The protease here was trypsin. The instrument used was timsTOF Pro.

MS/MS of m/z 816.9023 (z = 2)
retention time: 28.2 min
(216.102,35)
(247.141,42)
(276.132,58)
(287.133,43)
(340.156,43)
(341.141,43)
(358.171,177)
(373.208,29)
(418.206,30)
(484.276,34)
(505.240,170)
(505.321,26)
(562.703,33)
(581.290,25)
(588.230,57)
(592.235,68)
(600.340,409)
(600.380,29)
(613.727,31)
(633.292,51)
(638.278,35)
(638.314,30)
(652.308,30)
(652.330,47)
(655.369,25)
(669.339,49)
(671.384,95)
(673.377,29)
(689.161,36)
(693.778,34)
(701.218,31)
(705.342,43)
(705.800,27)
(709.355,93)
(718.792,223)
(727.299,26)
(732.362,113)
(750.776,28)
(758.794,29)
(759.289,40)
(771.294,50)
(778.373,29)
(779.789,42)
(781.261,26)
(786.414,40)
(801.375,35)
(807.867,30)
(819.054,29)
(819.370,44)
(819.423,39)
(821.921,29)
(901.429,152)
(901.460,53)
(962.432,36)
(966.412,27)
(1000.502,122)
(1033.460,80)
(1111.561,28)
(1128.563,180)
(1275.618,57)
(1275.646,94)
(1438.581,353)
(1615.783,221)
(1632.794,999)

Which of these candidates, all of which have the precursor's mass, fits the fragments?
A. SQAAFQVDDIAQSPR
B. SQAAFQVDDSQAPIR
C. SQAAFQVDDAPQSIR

Option: C; peptide: SQAAFQVDDAPQSIR. b and y ions matched in the spectrum: 15 for A, 15 for B and 17 for C.

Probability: 99%
Annotated peaks: 216.102 b2; 287.133 b3; 340.156 b4-H2O; 341.141 b4-NH3; 358.171 b4; 418.206 int(QAAF); 505.240 b5; 600.340 y5; 633.292 b6; 638.314 y11^2+; 671.384 y6; 709.355 y13^2+; 732.362 b7; 786.414 y7; 901.429 y8; 962.432 b9; 1000.502 y9; 1033.460 b10; 1128.563 y10; 1275.646 y11; 1632.794 p